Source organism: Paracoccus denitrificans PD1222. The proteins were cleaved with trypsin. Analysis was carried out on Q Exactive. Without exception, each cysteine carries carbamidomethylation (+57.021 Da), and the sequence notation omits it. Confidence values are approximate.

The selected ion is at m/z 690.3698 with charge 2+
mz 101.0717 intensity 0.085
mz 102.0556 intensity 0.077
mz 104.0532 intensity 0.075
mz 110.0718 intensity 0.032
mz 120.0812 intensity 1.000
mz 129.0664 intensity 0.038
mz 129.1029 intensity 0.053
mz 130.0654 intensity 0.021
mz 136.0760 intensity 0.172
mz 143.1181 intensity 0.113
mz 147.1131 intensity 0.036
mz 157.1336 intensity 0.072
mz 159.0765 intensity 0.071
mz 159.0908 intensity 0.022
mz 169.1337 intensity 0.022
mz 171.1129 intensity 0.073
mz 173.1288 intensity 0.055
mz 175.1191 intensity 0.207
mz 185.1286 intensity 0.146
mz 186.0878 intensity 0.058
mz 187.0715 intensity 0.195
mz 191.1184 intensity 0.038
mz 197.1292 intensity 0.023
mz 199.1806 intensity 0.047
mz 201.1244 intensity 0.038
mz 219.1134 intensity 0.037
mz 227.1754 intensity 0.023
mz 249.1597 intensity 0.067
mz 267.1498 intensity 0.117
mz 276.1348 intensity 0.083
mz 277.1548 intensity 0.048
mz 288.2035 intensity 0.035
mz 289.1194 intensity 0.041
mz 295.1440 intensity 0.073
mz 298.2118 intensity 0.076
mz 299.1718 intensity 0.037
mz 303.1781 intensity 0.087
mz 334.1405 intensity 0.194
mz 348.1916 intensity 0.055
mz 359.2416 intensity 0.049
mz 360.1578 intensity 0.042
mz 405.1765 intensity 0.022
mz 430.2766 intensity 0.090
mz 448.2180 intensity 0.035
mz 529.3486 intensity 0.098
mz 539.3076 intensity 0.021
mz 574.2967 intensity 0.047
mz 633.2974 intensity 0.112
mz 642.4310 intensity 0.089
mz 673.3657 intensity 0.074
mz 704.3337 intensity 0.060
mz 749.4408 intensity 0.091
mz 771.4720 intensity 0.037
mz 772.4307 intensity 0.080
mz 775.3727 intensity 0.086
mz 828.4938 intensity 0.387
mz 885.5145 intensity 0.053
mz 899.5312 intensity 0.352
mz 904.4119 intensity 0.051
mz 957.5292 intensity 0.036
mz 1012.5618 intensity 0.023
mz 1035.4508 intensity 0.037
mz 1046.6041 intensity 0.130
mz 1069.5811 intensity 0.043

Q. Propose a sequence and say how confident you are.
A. GEFFAGELVAALR
Chance of being right: 99%

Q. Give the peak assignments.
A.
F immonium 120.0812
y8 828.4938
y9 899.5312
y1 175.1191
b2 187.0715
b3 334.1405
int. AL 185.1286
y10 1046.6041
int. FF-CO 267.1498
int. VA-CO 143.1181
y5 529.3486
y4 430.2766
y6 642.4310
int. AG-CO 101.0717
int. FAG 276.1348
E immonium 102.0556
int. VA 171.1129
int. FF 295.1440
int. AL-CO 157.1336
a2 159.0765
y3 359.2416
int. FA-CO 191.1184
int. AG 129.0664
int. FA 219.1134
y7 771.4720
y2 288.2035
int. FAGE 405.1765
Looks chimeric with: LYAVQALFQMEAAGQSADR (3+), giving b2 277.1548, b3 348.1916, y4 448.2180, y6 633.2974, y7 704.3337, y8 775.3727, y9 904.4119, y10 1035.4508